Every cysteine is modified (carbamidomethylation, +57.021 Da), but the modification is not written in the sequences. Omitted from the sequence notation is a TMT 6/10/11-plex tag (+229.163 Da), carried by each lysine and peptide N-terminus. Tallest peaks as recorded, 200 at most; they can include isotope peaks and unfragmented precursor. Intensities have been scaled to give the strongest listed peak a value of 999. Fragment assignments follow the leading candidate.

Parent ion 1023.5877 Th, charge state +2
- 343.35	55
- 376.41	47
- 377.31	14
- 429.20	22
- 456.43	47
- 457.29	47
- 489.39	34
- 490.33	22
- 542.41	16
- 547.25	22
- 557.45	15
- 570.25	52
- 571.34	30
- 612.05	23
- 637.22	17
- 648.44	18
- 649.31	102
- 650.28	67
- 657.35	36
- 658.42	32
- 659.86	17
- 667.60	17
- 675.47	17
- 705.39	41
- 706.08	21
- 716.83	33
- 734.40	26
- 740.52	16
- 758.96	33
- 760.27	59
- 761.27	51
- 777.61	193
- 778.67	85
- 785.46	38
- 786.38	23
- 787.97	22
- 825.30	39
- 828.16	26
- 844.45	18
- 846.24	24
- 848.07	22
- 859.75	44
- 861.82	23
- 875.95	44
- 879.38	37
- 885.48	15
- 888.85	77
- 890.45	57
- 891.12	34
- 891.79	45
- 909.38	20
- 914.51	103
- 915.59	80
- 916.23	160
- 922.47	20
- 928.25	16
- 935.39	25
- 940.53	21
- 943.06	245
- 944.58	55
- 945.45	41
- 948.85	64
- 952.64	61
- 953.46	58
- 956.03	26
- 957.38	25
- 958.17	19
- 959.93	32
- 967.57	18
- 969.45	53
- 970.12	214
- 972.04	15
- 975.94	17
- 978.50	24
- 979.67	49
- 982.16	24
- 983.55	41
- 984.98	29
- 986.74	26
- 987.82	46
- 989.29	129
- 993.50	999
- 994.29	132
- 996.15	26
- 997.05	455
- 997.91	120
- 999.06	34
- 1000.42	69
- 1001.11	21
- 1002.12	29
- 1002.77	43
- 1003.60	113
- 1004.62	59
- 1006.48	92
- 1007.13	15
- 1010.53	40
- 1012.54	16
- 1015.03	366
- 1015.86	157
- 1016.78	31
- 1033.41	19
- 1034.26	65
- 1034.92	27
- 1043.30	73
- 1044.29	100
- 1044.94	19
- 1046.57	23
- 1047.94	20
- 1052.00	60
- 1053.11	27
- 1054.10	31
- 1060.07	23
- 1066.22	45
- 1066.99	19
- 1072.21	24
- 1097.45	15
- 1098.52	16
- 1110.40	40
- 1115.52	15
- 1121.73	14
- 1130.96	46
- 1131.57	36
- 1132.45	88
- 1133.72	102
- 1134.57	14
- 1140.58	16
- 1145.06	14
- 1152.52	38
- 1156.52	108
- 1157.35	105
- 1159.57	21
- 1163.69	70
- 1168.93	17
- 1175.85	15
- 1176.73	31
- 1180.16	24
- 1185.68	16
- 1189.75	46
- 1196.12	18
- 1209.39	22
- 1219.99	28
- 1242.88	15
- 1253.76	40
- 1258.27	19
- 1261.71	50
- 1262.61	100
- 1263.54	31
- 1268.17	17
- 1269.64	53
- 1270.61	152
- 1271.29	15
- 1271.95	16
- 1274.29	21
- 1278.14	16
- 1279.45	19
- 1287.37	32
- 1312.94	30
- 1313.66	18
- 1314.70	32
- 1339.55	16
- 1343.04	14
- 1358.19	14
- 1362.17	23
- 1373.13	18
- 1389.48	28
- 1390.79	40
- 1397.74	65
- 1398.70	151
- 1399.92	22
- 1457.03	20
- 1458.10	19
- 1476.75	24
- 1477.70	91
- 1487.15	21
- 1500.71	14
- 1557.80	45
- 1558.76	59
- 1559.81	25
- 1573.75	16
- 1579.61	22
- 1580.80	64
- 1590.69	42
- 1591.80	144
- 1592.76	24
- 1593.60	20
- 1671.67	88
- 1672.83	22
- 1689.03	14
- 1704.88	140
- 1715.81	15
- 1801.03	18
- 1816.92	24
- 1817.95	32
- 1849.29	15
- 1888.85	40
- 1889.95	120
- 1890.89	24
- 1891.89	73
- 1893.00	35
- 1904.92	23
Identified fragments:
376.41  y1+ +K
489.39  y2+ +L
649.31  y3+ +C
777.61  y4+ +Q
890.45  y5+ +I
1003.60  y6+ +L
1132.45  y7+ +E
1261.71  y8+ +E
1476.75  y10+ +SQ
343.35  b1+ +L
456.43  b2+ +I
570.25  b3+ +N
657.35  b4+ +S
785.46  b5+ +Q
914.51  b6+ +E
1156.52  b8+ +EL
1269.64  b9+ +I
1397.74  b10+ +Q
1557.80  b11+ +C
1015.03  precursor-H2O++
377.31  y1+ iso1
778.67  y4+ iso1
786.38  b5+ iso1
1004.62  y6+ iso1
Peptide candidates:
#1 LINSQEELIQCLK (0.99)
Modified residues: only the fixed ones
Formula: C84[13C]8H158N20[15N]2O27S
Monoisotopic mass: 2045.1597 Da
Precursor error: +0.6 ppm
Share of listed intensity explained: 18%
Backbone bonds with an ion: 12 of 12
From protein: Kinesin-like protein KIF21B (Kif21b, Q9QXL1)
Neutral mass: 2045.161 Da
Residues whose order the peaks leave open: none

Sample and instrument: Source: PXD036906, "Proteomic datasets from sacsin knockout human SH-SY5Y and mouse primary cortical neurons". The origin of the sample is Mus musculus. Digestion protease: trypsin. For these spectra the fragmentation method was CID. Fragment m/z values are accurate only to about 0.5.